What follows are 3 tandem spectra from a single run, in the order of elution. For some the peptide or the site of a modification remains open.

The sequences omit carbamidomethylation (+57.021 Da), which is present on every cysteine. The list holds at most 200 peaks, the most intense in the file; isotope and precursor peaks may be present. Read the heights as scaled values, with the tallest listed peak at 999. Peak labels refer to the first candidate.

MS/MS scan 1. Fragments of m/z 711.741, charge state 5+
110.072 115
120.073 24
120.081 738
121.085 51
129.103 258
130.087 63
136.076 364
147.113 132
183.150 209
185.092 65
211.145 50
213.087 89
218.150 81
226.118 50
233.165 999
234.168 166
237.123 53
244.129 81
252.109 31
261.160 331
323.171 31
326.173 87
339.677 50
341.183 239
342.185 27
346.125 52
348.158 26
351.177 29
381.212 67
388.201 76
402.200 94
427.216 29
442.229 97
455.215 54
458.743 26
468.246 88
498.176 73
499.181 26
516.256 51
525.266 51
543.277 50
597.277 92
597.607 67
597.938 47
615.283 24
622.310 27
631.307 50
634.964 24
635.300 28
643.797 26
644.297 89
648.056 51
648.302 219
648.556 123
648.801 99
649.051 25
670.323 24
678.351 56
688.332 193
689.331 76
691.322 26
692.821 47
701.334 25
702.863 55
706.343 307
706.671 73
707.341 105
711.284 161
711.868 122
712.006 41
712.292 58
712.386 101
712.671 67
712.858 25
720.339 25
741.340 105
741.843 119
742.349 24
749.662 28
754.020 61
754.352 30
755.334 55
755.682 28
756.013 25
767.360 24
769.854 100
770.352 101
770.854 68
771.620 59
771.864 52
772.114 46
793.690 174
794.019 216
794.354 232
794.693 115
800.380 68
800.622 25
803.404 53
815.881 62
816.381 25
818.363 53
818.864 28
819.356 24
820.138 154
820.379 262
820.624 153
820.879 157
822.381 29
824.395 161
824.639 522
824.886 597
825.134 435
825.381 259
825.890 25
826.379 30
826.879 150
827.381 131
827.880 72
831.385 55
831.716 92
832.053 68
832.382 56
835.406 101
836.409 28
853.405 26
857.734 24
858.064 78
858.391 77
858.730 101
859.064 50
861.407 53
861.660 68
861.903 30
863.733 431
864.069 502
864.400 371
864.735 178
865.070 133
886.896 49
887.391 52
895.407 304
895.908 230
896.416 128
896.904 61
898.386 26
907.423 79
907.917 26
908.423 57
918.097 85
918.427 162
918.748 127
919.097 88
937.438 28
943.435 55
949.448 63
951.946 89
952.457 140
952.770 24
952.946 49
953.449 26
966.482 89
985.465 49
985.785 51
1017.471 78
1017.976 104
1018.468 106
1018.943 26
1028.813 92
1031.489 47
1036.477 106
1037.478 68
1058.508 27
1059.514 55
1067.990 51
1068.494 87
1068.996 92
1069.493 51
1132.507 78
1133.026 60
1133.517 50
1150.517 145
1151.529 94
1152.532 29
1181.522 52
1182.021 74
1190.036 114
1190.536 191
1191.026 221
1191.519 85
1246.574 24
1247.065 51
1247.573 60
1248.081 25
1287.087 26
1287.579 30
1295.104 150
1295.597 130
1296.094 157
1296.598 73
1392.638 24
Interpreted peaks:
mz,ion
147.113,y1 +K
218.150,y2 +A
381.212,y3 +Y
468.246,y4 +S
631.307,y5 +Y
688.332,y6 +G
835.406,y7 +F
949.448,y8 +N
1036.477,y9 +S
1150.517,y10 +N
644.297,y11(2+) +H
692.821,y12(2+) +P
741.340,y13(2+) +P
769.854,y14(2+) +G
826.879,y15(2+) +N
895.407,y16(2+) +H
597.277,y16(3+)
951.946,y17(2+) +I
634.964,y17(3+)
1017.471,y18(2+) +M
1067.990,y19(2+) +T
1132.507,y20(2+) +E
755.334,y20(3+)
1190.036,y21(2+) +D
793.690,y21(3+)
1246.574,y22(2+) +I
831.385,y22(3+)
1295.104,y23(2+) +P
863.733,y23(3+)
918.097,y24(3+) +Y
985.465,y26(3+) +TT
261.160,b2 +IF
966.482,b8
907.423,b24(3+)
129.103,y1-H2O
130.087,y1-NH3
670.323,y6-H2O
818.363,y7-NH3
886.896,y16-NH3(2+)
943.435,y17-NH3(2+)
1181.522,y21-NH3(2+)
233.165,a2
183.150,int. PI-CO
185.092,int. PD-CO
211.145,int. PI
213.087,int. PD
244.129,int. DK
252.109,int. HN
326.173,int. PID
341.183,int. PDK
346.125,int. DET
442.229,int. PDKT
455.215,int. PIDE
543.277,int. PDKTT
706.343,int. PDKTTY
110.072,imm H
120.081,imm F
136.076,imm Y
121.085,imm F isotope
234.168,a2 isotope
342.185,int. PDK isotope
597.607,y16(3+) isotope
597.938,y16(3+) 2nd isotope
635.300,y17(3+) isotope
689.331,y6 isotope
707.341,int. PDKTTY isotope
741.843,y13(2+) isotope
742.349,y13(2+) 2nd isotope
770.352,y14(2+) isotope
770.854,y14(2+) 2nd isotope
794.019,y21(3+) isotope
794.354,y21(3+) 2nd isotope
794.693,y21(3+) 3rd isotope
827.381,y15(2+) isotope
827.880,y15(2+) 2nd isotope
831.716,y22(3+) isotope
832.053,y22(3+) 2nd isotope
832.382,y22(3+) 3rd isotope
836.409,y7 isotope
864.069,y23(3+) isotope
864.400,y23(3+) 2nd isotope
864.735,y23(3+) 3rd isotope
887.391,y16-NH3(2+) isotope
895.908,y16(2+) isotope
896.416,y16(2+) 2nd isotope
918.427,y24(3+) isotope
1017.976,y18(2+) isotope
1037.478,y9 isotope
1068.494,y19(2+) isotope
1068.996,y19(2+) 2nd isotope
1069.493,y19(2+) 3rd isotope
1151.529,y10 isotope
1152.532,y10 2nd isotope
1182.021,y21-NH3(2+) isotope
1190.536,y21(2+) isotope
1247.065,y22(2+) isotope
1247.573,y22(2+) 2nd isotope
1248.081,y22(2+) 3rd isotope
1295.597,y23(2+) isotope
1296.094,y23(2+) 2nd isotope
1296.598,y23(2+) 3rd isotope
Likeliest peptide: IFPDKTTYPIDETMIHNGPPHNSNFGYSYAK (secure)
Modified residues: none
Backbone bonds with an ion: 26 of 30
Protein: GDP-L-fucose synthase (GFUS, Q13630)
Protein positions: 117-147

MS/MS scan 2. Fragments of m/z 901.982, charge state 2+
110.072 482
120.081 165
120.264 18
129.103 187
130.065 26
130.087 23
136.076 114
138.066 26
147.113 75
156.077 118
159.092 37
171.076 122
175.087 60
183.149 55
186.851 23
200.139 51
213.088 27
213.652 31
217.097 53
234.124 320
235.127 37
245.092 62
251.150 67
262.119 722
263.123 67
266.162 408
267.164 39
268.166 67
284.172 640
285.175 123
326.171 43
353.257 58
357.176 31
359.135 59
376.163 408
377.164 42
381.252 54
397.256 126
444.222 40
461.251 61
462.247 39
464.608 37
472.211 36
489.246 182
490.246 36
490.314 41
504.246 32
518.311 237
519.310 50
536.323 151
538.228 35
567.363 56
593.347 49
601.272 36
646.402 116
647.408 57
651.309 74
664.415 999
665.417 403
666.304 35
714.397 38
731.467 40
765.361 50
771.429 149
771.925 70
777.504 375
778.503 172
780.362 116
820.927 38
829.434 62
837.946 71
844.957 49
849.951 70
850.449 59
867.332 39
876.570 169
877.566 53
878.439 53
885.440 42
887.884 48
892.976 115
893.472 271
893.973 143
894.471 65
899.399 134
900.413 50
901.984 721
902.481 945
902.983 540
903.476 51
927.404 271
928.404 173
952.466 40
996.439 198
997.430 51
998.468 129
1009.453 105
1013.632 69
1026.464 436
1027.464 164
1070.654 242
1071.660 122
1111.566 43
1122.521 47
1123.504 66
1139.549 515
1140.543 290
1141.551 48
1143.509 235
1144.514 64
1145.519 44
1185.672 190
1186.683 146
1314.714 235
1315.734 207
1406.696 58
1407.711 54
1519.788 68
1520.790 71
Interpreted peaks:
mz,ion
147.113,y1 +K
284.172,y2 +H
397.256,y3 +I
567.363,y5 +GL
664.415,y6 +P
777.504,y7 +L
876.570,y8 +V
1013.632,y9 +H
1070.654,y10 +G
1185.672,y11 +D
593.347,y11(2+)
1314.714,y12 +E
714.397,y13(2+) +I
771.429,y14(2+) +N
844.957,y15(2+) +F
262.119,b2 +NF
376.163,b3 +N
489.246,b4 +I
927.404,b8
1026.464,b9 +V
1139.549,b10 +L
1406.696,b13 +PGL
1519.788,b14 +I
129.103,y1-H2O
130.087,y1-NH3
266.162,y2-H2O
245.092,b2-NH3
359.135,b3-NH3
472.211,b4-NH3
601.272,b5-NH3
1009.453,b9-NH3
1122.521,b10-NH3
234.124,a2
461.251,a4
899.399,a8
998.468,a9
892.976,p-H2O(2+)
893.472,p-NH3(2+)
901.984,p(2+)
251.150,int. IH
268.166,int. LPG
357.176,int. NIE
381.252,int. LPGL
504.246,int. FNIE
518.311,int. PGLIH
110.072,imm H
120.081,imm F
235.127,a2 isotope
263.123,b2 isotope
267.164,y2-H2O isotope
285.175,y2 isotope
377.164,b3 isotope
490.246,b4 isotope
519.310,int. PGLIH isotope
665.417,y6 isotope
771.925,y14(2+) isotope
778.503,y7 isotope
877.566,y8 isotope
893.973,p-NH3(2+) isotope
894.471,p-NH3(2+) 2nd isotope
902.481,p(2+) isotope
902.983,p(2+) 2nd isotope
928.404,b8 isotope
1027.464,b9 isotope
1071.660,y10 isotope
1140.543,b10 isotope
1141.551,b10 2nd isotope
1186.683,y11 isotope
1407.711,b13 isotope
1520.790,b14 isotope
Likeliest peptide: NFNIEDGHVLPGLIHK (secure)
Modified residues: none
Backbone bonds with an ion: 14 of 15
Protein: GDP-L-fucose synthase (GFUS, Q13630)
Protein positions: 179-194

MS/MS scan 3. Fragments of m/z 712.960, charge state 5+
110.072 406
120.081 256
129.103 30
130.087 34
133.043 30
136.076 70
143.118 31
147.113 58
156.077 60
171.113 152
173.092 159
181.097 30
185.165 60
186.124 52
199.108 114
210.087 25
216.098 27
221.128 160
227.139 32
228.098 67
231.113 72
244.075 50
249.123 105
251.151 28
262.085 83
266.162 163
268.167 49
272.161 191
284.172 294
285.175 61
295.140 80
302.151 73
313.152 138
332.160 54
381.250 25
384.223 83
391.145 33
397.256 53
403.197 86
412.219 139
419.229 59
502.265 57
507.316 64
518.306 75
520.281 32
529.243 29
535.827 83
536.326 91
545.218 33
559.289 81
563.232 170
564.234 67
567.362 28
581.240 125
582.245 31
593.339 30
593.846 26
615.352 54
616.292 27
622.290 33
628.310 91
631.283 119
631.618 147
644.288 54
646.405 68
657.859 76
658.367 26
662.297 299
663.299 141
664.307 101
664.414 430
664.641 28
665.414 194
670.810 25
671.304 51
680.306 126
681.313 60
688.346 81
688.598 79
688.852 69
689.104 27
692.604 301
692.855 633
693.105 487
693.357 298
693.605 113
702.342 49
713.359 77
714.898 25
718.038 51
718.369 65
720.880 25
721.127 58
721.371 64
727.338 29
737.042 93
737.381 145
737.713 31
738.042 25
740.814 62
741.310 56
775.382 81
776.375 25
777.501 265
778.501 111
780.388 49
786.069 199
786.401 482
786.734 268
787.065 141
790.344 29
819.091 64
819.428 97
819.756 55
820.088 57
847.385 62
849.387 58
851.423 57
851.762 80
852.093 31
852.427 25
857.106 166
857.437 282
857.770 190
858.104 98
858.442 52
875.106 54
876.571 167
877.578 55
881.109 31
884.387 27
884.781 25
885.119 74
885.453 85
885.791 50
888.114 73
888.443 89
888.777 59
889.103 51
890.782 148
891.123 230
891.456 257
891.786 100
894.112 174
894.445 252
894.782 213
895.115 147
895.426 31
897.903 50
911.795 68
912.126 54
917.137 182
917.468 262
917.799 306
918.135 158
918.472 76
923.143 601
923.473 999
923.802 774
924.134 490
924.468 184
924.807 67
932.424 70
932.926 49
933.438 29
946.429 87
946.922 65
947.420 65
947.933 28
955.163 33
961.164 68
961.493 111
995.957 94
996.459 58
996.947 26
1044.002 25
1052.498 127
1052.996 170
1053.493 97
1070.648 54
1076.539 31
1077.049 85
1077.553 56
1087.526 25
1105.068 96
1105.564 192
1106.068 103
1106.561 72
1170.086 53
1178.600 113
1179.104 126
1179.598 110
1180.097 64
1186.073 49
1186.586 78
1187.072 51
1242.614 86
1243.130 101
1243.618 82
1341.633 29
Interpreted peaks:
mz,ion
147.113,y1 +K
284.172,y2 +H
397.256,y3 +I
567.362,y5 +GL
664.414,y6 +P
777.501,y7 +L
876.571,y8 +V
507.316,y9(2+) +H
1070.648,y10 +G
535.827,y10(2+)
593.339,y11(2+) +D
657.859,y12(2+) +E
1076.539,y19(2+)
718.038,y19(3+)
1105.068,y20(2+) +G
737.042,y20(3+)
1178.600,y21(2+) +F
786.069,y21(3+)
819.091,y22(3+) +V
961.164,y26(3+)
262.085,b2 +CT
581.240,b5 +FTA
680.306,b6 +V
129.103,y1-H2O
130.087,y1-NH3
266.162,y2-H2O
1170.086,y21-NH3(2+)
244.075,b2-H2O
391.145,b3-H2O
563.232,b5-H2O
662.297,b6-H2O
775.382,b7-H2O
133.043,a1
268.167,int. LPG
272.161,int. TAV
302.151,int. FGP
381.250,int. AVIP
419.229,int. FTAV
518.306,int. PGLIH
110.072,imm H
120.081,imm F
285.175,y2 isotope
536.326,y10(2+) isotope
564.234,b5-H2O isotope
582.245,b5 isotope
663.299,b6-H2O isotope
664.307,b6-H2O 2nd isotope
665.414,y6 isotope
681.313,b6 isotope
718.369,y19(3+) isotope
737.381,y20(3+) isotope
737.713,y20(3+) 2nd isotope
738.042,y20(3+) 3rd isotope
778.501,y7 isotope
786.401,y21(3+) isotope
786.734,y21(3+) 2nd isotope
787.065,y21(3+) 3rd isotope
819.428,y22(3+) isotope
819.756,y22(3+) 2nd isotope
820.088,y22(3+) 3rd isotope
877.578,y8 isotope
961.493,y26(3+) isotope
1105.564,y20(2+) isotope
1106.068,y20(2+) 2nd isotope
1106.561,y20(2+) 3rd isotope
1179.104,y21(2+) isotope
1179.598,y21(2+) 2nd isotope
1180.097,y21(2+) 3rd isotope
Likeliest peptide: CTFTAVIPTN(deam)VFGPHDNFNIEDGHVLPGLIHK (uncertain); else CTFTAVIPTNVFGPHDNFN(deam)IEDGHVLPGLIHK (outside chance); else CTFTAVIPTNVFGPHDN(deam)FNIEDGHVLPGLIHK (outside chance); else CTFTAVIPTNVFGPHDNFNIEDGHVLPGLIHK as its M+1 isotope (outside chance)
Protein: GDP-L-fucose synthase (GFUS, Q13630)
Protein positions: 163-194

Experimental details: In terms of species, the sample is from Homo sapiens. Fragmented by HCD.